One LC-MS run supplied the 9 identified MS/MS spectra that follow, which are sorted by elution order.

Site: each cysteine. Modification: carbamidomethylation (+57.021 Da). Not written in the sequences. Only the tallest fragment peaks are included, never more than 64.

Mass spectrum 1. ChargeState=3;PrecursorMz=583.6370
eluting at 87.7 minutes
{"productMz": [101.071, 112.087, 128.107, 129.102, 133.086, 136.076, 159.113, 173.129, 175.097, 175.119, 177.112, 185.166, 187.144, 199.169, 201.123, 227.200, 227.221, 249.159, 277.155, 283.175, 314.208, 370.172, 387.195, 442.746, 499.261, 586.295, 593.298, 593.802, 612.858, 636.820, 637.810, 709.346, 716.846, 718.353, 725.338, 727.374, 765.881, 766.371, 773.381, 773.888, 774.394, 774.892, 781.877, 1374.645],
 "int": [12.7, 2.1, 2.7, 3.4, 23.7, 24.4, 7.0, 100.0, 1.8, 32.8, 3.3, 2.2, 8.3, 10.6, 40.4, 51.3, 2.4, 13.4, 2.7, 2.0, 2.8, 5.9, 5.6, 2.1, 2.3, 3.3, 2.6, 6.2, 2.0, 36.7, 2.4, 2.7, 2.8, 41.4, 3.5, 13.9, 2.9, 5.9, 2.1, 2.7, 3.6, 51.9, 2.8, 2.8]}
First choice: TVIYSTNSRPSGVPDR 90%
Precursor mass error: +2.2 ppm
Stretches of unproven order: T1-V2, T6-R9, P10-V13, P14-D15
Fragment assignments: 173.13 [a2]; 774.89 [y14^2+]; 718.35 [y13^2+]; 201.12 [b2]; 636.82 [y12^2+]; 175.12 [y1]; 136.08 [imm. Y]; 727.37 [y7]; 249.16 [internal IY-CO]; 370.17 [y3-NH3]; 387.20 [y3]; 765.88 [y14-H2O^2+]; 314.21 [b3]; 709.35 [y13-H2O^2+]; 277.16 [internal IY]; 593.30 [y11^2+]; 112.09 [imm. R-NH3]

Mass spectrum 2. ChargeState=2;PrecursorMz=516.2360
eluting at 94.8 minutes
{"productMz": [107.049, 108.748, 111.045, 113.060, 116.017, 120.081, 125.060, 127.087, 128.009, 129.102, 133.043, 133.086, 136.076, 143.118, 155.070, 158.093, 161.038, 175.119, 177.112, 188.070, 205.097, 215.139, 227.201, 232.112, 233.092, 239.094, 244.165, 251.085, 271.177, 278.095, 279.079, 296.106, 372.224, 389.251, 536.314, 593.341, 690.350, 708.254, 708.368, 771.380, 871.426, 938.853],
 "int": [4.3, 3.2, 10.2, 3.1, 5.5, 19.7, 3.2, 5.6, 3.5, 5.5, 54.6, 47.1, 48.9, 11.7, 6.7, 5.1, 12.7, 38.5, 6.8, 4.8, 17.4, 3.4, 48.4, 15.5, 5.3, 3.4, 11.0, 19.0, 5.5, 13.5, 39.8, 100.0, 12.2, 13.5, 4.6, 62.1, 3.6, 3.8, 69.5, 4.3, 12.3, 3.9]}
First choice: CYDGFTLR 99%
Precursor mass error: +3.1 ppm
Stretches of unproven order: T6-L7
Fragment assignments: 296.11 [a2]; 708.37 [y6]; 593.34 [y5]; 133.04 [a1]; 136.08 [imm. Y]; 175.12 [y1]; 120.08 [imm. F]; 205.10 [internal GF]; 389.25 [y3]; 871.43 [y7]; 372.22 [y3-NH3]; 271.18 [y2-NH3]; 158.09 [y1-NH3]; 536.31 [y4]; 215.14 [internal TL]

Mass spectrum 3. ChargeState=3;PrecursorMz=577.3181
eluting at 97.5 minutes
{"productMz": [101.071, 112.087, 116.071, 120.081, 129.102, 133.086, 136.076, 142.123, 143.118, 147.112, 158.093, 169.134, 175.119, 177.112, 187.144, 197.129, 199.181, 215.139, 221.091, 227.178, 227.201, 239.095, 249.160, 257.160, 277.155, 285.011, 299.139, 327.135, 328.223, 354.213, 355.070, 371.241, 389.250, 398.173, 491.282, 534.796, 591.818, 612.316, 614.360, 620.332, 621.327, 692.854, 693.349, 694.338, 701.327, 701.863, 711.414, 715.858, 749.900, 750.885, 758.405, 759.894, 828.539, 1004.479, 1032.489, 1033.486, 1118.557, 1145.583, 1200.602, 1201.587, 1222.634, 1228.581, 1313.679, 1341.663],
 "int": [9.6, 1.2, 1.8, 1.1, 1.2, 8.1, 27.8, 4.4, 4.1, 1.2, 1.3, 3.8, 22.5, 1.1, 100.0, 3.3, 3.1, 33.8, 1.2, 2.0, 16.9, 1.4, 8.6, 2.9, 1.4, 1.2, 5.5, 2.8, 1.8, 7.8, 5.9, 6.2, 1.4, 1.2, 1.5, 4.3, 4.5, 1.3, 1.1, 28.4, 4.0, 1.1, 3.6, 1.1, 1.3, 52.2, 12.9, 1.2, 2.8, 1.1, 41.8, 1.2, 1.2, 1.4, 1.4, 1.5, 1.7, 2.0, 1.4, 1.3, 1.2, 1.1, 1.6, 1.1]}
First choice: TIIYGNSNRPSGVPVR 99%
Precursor mass error: +3.1 ppm
Stretches of unproven order: T1-I2, S7-R9, S11-V13, P14-V15
Fragment assignments: 187.14 [a2]; 701.86 [y13^2+]; 758.41 [y14^2+]; 215.14 [b2]; 620.33 [y12^2+]; 136.08 [imm. Y]; 175.12 [y1]; 711.41 [y7]; 249.16 [internal IY-CO]; 354.21 [y3-NH3]; 371.24 [y3]; 591.82 [y11^2+]; 534.80 [y10^2+]; 693.35 [y13-NH3^2+]; 197.13 [b2-H2O]; 257.16 [y2-NH3]; 749.90 [y14-NH3^2+]; 328.22 [b3]; 491.28 [b4]; 277.16 [internal IY]; 158.09 [y1-NH3]; 221.09 [internal YG]; 112.09 [imm. R-NH3]; 1222.63 [y12-NH3]; 692.85 [y13-H2O^2+]; 614.36 [y6]

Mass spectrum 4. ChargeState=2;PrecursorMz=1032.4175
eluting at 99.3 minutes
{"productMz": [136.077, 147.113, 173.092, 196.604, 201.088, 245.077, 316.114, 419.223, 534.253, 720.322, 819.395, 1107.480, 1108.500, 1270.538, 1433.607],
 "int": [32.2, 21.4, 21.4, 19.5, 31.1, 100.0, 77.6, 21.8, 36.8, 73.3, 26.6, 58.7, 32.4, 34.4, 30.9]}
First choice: AEDEADYYCQVWDNSAK 99%
Precursor mass error: -0.5 ppm
Stretches of unproven order: A1-E2, E4-D6, C9-Q10, N14-A16
Fragment assignments: 245.08 [internal ED]; 316.11 [b3]; 720.32 [y6]; 1107.48 [y9]; 534.25 [y5]; 1270.54 [y10]; 136.08 [imm. Y]; 201.09 [b2]; 1433.61 [y11]; 819.40 [y7]; 419.22 [y4]; 147.11 [y1]; 173.09 [a2]

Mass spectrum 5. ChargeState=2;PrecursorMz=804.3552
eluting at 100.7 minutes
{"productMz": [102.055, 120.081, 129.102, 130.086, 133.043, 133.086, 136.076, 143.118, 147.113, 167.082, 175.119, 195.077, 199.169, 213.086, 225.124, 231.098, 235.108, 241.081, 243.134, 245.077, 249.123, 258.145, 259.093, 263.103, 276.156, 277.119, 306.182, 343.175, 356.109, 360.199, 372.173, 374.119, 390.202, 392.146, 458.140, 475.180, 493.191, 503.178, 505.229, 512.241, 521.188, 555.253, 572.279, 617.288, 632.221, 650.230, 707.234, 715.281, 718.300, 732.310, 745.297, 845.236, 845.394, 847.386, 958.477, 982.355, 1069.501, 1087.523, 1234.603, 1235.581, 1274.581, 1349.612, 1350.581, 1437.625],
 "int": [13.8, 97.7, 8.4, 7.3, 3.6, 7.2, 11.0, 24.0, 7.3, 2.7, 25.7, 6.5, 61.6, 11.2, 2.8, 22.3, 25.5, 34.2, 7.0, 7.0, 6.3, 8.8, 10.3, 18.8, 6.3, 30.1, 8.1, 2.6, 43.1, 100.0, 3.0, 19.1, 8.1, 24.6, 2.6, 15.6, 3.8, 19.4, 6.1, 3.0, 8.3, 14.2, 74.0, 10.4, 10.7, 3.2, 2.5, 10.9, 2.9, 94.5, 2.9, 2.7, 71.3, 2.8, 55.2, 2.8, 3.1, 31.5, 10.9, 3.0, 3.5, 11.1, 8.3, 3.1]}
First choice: EEDFELLCPDGQR 99%
Precursor mass error: +1.6 ppm
Stretches of unproven order: P9-D10, G11-Q12
Fragment assignments: 360.20 [y3]; 120.08 [imm. F]; 732.31 [y6]; 572.28 [y5]; 845.39 [y7]; 958.48 [y8]; 356.11 [b3-H2O]; 241.08 [b2-H2O]; 1087.52 [y9]; 277.12 [internal FE]; 175.12 [y1]; 235.11 [internal DF-CO]; 392.15 [internal EDF]; 231.10 [a2]; 503.18 [b4-H2O]; 374.12 [b3]; 263.10 [internal DF]; 555.25 [y5-NH3]; 102.06 [a1]; 213.09 [internal PD]; 1349.61 [y11]; 715.28 [y6-NH3]; 632.22 [b5-H2O]; 259.09 [b2]; 521.19 [b4]; 390.20 [internal FEL]; 243.13 [internal EL]; 245.08 [internal ED]; 249.12 [internal FE-CO]; 505.23 [internal DFEL]; 493.19 [a4]; 133.04 [imm. C(cam)]; 650.23 [b5]; 1069.50 [y9-H2O]; 745.30 [b6-H2O]; 225.12 [internal EL-H2O]; 343.18 [y3-NH3]

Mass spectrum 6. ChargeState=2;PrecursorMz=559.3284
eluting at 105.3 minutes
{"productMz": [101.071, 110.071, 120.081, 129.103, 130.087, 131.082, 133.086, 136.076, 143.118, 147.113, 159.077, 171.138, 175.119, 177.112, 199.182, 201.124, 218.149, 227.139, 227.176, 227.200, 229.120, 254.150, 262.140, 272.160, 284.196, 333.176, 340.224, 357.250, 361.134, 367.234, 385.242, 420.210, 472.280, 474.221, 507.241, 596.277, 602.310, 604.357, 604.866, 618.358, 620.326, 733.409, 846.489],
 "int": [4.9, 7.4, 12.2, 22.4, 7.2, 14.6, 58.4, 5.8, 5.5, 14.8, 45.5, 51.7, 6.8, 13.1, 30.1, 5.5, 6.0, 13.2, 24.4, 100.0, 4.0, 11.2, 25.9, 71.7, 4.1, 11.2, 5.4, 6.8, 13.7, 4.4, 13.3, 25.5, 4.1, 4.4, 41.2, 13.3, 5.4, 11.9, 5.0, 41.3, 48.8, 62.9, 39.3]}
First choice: TGLLLLSSADK 99%
Precursor mass error: +2.9 ppm
Stretches of unproven order: T1-G2
Fragment assignments: 272.16 [b3]; 733.41 [y7]; 620.33 [y6]; 159.08 [b2]; 507.24 [y5]; 846.49 [y8]; 199.18 [internal LL-CO]; 262.14 [y2]; 420.21 [y4]; 227.18 [internal LL]; 129.10 [y1-H2O]; 147.11 [y1]; 131.08 [a2]; 361.13 [internal SSAD]; 385.24 [b4]; 333.18 [y3]; 254.15 [b3-H2O]; 130.09 [y1-NH3]; 357.25 [a4]; 201.12 [internal LS]; 602.31 [y6-H2O]; 367.23 [b4-H2O]; 284.20 [internal GLL]

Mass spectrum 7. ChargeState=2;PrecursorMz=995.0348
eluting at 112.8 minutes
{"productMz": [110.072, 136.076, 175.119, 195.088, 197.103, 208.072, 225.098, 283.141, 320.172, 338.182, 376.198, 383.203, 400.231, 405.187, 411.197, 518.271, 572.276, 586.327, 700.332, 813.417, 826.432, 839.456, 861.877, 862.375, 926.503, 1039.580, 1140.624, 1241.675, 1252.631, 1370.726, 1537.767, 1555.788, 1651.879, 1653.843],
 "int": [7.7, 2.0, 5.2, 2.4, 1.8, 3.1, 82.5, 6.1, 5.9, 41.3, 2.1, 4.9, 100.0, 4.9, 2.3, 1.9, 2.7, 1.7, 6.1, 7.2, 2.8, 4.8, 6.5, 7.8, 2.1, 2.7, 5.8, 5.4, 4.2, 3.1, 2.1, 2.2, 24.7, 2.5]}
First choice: SHLPGQQTTLIIQGDPGAR 99%
Precursor mass error: +5.6 ppm
Stretches of unproven order: S1-H2, P4-Q7, G14-D15, P16-A18
Fragment assignments: 400.23 [y4]; 225.10 [b2]; 338.18 [b3]; 1651.88 [y16]; 110.07 [imm. H]; 813.42 [y8]; 283.14 [internal PGQ]; 700.33 [y7]; 320.17 [b3-H2O]; 1140.62 [y11]; 1241.68 [y12]; 175.12 [y1]; 383.20 [y4-NH3]; 826.43 [y16^2+]; 572.28 [y6]; 1039.58 [y10]; 411.20 [internal PGQQ]; 1537.77 [y15-NH3]; 926.50 [y9]; 197.10 [a2]

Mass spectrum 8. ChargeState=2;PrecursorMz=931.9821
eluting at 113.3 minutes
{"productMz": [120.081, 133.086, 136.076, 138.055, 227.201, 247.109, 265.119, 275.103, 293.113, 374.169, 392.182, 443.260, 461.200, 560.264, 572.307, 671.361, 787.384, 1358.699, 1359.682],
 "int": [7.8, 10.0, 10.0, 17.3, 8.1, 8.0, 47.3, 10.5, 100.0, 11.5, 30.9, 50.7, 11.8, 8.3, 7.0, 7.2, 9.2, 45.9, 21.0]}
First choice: EYVLPSFEVQVEPAQK 90%
Precursor mass error: +1.9 ppm
Stretches of unproven order: E1-Y2, P5-Q10, P13-K16
Fragment assignments: 293.11 [b2]; 443.26 [y4]; 265.12 [a2]; 1358.70 [y12]; 392.18 [b3]; 461.20 [internal PSFE]; 374.17 [b3-H2O]; 275.10 [b2-H2O]; 136.08 [imm. Y]; 120.08 [imm. F]; 671.36 [y6]; 572.31 [y5]

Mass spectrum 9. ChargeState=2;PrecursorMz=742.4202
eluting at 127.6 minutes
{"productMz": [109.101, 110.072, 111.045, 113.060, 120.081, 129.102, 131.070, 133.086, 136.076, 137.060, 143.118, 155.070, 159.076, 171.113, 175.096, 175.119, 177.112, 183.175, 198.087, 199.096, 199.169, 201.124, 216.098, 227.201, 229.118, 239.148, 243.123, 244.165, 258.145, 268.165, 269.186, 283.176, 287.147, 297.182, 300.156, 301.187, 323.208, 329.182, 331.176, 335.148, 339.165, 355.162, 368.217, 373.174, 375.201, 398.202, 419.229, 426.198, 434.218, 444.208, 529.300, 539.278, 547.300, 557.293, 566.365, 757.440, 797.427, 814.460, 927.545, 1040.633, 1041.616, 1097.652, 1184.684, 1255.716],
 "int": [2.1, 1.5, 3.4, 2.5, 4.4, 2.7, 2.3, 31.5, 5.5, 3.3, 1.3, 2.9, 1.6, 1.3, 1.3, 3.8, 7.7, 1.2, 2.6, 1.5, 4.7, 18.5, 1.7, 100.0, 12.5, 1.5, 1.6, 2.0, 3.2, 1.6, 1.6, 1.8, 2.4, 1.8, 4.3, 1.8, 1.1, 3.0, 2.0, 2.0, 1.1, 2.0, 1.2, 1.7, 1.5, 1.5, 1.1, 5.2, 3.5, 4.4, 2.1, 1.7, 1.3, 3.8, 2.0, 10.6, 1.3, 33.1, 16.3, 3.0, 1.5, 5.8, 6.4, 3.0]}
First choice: DIASGLIGPLIVCR 99%
Precursor mass error: +2.0 ppm
Stretches of unproven order: D1-I2, P9-L10
Fragment assignments: 814.46 [y7]; 201.12 [a2]; 927.55 [y8]; 229.12 [b2]; 757.44 [y6]; 1184.68 [y11]; 1097.65 [y10]; 426.20 [b5-H2O]; 444.21 [b5]; 300.16 [b3]; 175.12 [y1]; 557.29 [b6]; 434.22 [y3]; 258.15 [internal SGL]; 1040.63 [y9]; 329.18 [internal IASG]; 1255.72 [y12]; 198.09 [internal ASG-H2O]; 529.30 [a6]; 335.15 [y2]; 216.10 [internal ASG]; 539.28 [b6-H2O]; 268.17 [internal IGP]; 797.43 [y7-NH3]; 547.30 [y4]

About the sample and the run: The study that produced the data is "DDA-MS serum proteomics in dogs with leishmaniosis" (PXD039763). The analysed material came from Canis lupus familiaris. Serum from healthy and Leishmania-infected dogs was pooled and processed by enrichment and fractionation to build a DDA spectral library for later SWATH-MS. Pooled serum digested with trypsin, optionally ProteoMiner-enriched or SCX-fractionated (100, 200, 400 mM NH4HCO3); iRT peptides added; nanoLC 120 min gradient, Q Exactive Plus DDA Top10. Proteolytic enzyme: trypsin.